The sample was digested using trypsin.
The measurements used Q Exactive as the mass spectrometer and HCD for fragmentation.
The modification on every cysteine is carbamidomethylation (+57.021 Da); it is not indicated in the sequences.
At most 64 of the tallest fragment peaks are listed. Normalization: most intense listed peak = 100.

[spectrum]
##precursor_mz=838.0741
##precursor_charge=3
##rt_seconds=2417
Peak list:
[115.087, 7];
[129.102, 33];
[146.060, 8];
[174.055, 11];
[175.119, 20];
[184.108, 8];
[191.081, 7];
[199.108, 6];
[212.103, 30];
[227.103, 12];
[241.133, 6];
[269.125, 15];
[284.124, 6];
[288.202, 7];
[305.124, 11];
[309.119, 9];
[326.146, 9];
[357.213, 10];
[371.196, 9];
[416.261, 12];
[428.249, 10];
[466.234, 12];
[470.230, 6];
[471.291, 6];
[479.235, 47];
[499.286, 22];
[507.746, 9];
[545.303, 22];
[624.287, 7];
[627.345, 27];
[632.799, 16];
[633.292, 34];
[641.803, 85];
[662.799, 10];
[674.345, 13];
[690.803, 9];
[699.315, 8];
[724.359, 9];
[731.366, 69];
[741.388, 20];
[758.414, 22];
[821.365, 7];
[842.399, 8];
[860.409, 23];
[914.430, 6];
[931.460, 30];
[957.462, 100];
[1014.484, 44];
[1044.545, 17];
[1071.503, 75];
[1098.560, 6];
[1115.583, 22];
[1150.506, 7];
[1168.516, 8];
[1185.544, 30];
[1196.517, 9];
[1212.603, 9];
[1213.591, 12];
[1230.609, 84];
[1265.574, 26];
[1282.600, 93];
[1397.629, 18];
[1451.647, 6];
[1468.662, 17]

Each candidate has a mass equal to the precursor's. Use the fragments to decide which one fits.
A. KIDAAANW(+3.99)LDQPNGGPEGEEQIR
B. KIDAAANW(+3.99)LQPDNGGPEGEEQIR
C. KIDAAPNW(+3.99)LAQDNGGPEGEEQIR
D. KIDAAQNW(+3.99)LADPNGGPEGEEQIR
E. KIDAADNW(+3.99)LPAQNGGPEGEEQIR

Option D. Matched b and y ions by option: 19 for A, 19 for B, 16 for C, 29 for D and 16 for E.

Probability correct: 90%
Ions assigned: y1 = 175.119 | y2 = 288.202 | y3 = 416.261 | y4 = 545.303 | y5 = 674.345 | y6 = 731.366 | y7 = 860.409 | y8 = 957.462 | y8²⁺ = 479.235 | y9 = 1014.484 | y9²⁺ = 507.746 | y10 = 1071.503 | y11 = 1185.544 | y12 = 1282.600 | y12²⁺ = 641.803 | y13 = 1397.629 | y13²⁺ = 699.315 | y14 = 1468.662 | b3 = 357.213 | b4 = 428.249 | b5 = 499.286 | b6 = 627.345 | b7 = 741.388 | b7²⁺ = 371.196 | b8 = 931.460 | b8²⁺ = 466.234 | b9 = 1044.545 | b10 = 1115.583 | b11 = 1230.609 | y7-H2O = 842.399 | y8-H2O²⁺ = 470.230 | y11-NH3 = 1168.516 | y12-NH3 = 1265.574 | y12-H2O²⁺ = 632.799 | y12-NH3²⁺ = 633.292 | y13-NH3²⁺ = 690.803 | y14-NH3 = 1451.647 | b7-NH3 = 724.359 | b8-NH3 = 914.430 | b10-NH3 = 1098.560 | b11-H2O = 1212.603 | b11-NH3 = 1213.591 | a5 = 471.291 | internal PN-CO = 184.108 | internal PE-CO = 199.108 | internal PN = 212.103 | internal PE = 227.103 | internal PNG = 269.125 | internal ADP = 284.124 | internal NW(+3.99) = 305.124 | internal PNGG = 326.146